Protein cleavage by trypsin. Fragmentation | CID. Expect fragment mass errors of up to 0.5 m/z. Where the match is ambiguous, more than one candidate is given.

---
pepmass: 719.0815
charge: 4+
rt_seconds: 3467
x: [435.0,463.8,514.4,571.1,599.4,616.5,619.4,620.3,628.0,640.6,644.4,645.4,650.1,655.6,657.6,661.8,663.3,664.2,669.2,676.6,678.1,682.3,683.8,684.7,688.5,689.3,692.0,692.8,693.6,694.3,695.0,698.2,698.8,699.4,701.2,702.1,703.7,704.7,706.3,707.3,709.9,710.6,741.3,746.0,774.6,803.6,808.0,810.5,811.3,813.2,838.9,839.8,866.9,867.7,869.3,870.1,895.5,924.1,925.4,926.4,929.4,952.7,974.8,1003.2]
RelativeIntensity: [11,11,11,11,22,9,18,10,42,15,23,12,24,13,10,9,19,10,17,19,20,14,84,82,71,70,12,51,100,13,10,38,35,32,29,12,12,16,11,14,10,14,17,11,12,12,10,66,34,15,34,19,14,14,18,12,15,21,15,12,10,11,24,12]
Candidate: TH(cam)SDSDILTNIEDPSSHVPEFSSSSK
How sure: 0.15
Alternative assignments: (cam)-THSDSDILTNIEDPSSHVPEFSSSSK (prob. 0.10); THSDSD(cam)ILTNIEDPSSHVPEFSSSSK (prob. 0.05); THSD(cam)SDILTNIEDPSSHVPEFSSSSK (prob. 0.05)
The doubt is over which residue is modified.
Precursor neutral mass: 2872.297 Da
Fragment matches (best match):
mz,ion
688.5,y13++
746.0,y14++
810.5,y15++
866.9,y16++
924.1,y17++
974.8,y18++
813.2,b7+
463.8,b8++
514.4,b9++
628.0,b11++
692.8,b12++